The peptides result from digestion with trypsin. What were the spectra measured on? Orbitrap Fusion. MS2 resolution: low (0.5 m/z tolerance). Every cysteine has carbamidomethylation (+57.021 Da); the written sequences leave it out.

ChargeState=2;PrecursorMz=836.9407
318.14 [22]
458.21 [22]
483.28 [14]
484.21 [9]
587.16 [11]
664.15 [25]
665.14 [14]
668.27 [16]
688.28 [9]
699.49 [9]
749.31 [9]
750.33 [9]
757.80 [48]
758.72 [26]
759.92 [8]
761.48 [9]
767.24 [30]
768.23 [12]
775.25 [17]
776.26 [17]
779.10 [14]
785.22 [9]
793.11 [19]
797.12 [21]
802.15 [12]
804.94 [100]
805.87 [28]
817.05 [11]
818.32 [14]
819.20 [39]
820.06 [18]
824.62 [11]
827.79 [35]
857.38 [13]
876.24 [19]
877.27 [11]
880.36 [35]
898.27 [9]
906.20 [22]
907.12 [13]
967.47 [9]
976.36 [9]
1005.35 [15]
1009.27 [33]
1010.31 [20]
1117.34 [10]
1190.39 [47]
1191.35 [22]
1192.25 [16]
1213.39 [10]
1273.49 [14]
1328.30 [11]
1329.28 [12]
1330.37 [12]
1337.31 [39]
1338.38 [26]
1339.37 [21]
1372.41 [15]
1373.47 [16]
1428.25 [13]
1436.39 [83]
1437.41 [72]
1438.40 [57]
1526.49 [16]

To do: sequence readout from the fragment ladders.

The precursor sits at m/z 836.9407 with charge 2+, so the neutral mass is 1671.867 Da.

Reading the y ions from the C-terminus, with water plus a proton (19.018) as the start:
y(n) 664.15: +645.13 = an open gap
y(n) 793.11: +128.96 = E
y(n) 906.20: +113.09 = L/I
y(n) 1005.35: +99.15 = V
y(n) 1190.39: +185.04 = perhaps A + N, or G + K/Q (order unknown)
y(n) 1337.31: +146.92 = F
y(n) 1436.39: +99.08 = V
Last y -> MH+ (whole peptide): 236.48 = perhaps H + V (order unknown)

b series, read from the N-terminus, beginning at a proton (1.007):
b(n) 767.24: +766.23 = an open gap
b(n) 880.36: +113.12 = L/I
b(n) 1009.27: +128.91 = E
b(n) 1213.39: +204.12 = perhaps F + G, or G + M(+15.99) (order unknown)
b(n) 1328.30: +114.91 = D
b(n) 1526.49: +198.19 = perhaps P + T, or V + V (order unknown)
From the final b ion to the whole peptide (MH+ minus water): 128.37 = K/Q

Result: [236.48]VF[185.04]VLE[204.12]D[198.19](K/Q), incomplete where a mass is shown. I and L are not distinguished.

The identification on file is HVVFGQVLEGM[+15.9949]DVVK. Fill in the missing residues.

236.48 = HV (calculated 236.127)
185.04 = GQ (calculated 185.080)
204.12 = GM[+15.9949] (calculated 204.057)
198.19 = VV (calculated 198.137)
The peptide's calculated mass is 1671.865 Da.

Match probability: 0.99
Assigned peaks: {"y_6": 664.15, "y_6 isotope": 665.14, "b_7": 767.24, "b_7 isotope": 768.23, "y_7": 793.11, "precursor-H2O²⁺": 827.79, "b_8": 880.36, "y_8": 906.20, "y_8 isotope": 907.12, "y_9": 1005.35, "b_9": 1009.27, "b_9 isotope": 1010.31, "y_11": 1190.39, "y_11 isotope": 1191.35, "b_11": 1213.39, "b_12": 1328.30, "y_12": 1337.31, "y_12 isotope": 1338.38, "y_13": 1436.39, "y_13 isotope": 1437.41, "b_14": 1526.49}